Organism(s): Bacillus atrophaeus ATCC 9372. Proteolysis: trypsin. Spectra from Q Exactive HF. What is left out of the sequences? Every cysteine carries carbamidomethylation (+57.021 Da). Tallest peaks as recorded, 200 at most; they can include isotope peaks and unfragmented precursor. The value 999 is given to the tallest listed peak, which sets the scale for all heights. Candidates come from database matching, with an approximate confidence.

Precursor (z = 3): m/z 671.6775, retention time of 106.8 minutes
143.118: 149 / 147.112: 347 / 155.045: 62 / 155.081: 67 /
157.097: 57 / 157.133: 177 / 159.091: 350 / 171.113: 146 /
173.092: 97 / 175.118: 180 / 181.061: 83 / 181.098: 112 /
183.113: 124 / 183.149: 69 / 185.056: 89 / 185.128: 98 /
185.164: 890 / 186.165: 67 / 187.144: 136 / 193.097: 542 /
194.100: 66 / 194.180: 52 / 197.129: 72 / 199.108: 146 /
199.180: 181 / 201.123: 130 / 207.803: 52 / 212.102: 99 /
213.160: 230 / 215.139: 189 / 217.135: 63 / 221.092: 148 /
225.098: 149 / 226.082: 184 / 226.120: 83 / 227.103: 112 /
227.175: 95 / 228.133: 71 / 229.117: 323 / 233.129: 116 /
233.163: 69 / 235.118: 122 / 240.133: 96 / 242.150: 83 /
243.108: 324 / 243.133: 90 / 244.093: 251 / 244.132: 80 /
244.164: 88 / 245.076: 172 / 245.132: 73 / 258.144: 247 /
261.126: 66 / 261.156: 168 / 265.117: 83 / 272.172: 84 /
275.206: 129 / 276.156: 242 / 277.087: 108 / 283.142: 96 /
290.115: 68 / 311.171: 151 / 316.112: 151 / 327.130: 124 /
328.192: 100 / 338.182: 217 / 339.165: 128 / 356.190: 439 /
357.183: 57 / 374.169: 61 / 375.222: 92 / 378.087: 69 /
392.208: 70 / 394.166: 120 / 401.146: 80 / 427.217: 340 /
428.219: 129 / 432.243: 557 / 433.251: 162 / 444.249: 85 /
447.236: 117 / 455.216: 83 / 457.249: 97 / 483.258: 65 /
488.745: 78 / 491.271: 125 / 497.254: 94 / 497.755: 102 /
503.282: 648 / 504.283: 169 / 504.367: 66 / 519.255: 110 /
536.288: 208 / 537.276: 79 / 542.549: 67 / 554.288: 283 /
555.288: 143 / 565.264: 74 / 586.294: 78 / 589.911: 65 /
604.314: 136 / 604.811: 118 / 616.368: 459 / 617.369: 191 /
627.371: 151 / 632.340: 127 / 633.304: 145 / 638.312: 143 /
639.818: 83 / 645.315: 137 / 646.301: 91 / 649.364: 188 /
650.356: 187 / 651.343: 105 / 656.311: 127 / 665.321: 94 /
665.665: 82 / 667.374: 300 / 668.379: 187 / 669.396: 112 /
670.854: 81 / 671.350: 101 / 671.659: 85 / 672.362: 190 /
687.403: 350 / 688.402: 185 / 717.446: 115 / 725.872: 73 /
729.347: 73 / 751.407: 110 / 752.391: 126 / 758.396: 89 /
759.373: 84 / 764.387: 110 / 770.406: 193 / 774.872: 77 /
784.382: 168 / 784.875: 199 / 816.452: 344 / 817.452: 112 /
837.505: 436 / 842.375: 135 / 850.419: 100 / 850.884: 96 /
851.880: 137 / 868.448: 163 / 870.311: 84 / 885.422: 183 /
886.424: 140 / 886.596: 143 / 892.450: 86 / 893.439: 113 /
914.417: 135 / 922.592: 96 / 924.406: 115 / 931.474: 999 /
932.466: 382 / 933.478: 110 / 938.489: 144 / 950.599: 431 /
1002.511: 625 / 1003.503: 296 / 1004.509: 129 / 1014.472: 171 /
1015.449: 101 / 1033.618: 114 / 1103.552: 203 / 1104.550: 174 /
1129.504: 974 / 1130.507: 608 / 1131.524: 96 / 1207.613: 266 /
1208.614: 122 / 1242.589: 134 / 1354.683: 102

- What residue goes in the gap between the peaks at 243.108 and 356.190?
  The gap comes to 113.082. The residue that fits is leucine or isoleucine (L/I), residue mass 113.084.

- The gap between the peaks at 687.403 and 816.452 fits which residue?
  Gap: 129.049 | Match: glutamate (E) | Residue mass: 129.043

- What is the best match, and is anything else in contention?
  QNLPTIDQTADEALAGVEK
Assignment confidence: confident

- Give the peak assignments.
  147.112	y1
276.156	y2
375.222	y3
432.243	y4
503.282	y5
616.368	y6
687.403	y7
816.452	y8
931.474	y9
1002.511	y10
1103.552	y11
243.108	b2
356.190	b3
554.288	b5
667.374	b6
258.144	y2-H2O
669.396	y7-H2O
665.321	y13-NH3++
225.098	b2-H2O
226.082	b2-NH3
338.182	b3-H2O
339.165	b3-NH3
536.288	b5-H2O
537.276	b5-NH3
649.364	b6-H2O
650.356	b6-NH3
764.387	b7-H2O
892.450	b8-H2O
893.439	b8-NH3
328.192	a3
665.665	precursor-H2O+++
228.133	internal AGV
242.150	internal LAG
316.112	internal ADE
427.217	internal PTID
428.219	internal PTID M+1
504.283	y5 M+1
555.288	b5 M+1
617.369	y6 M+1
668.379	b6 M+1
688.402	y7 M+1
817.452	y8 M+1
1104.550	y11 M+1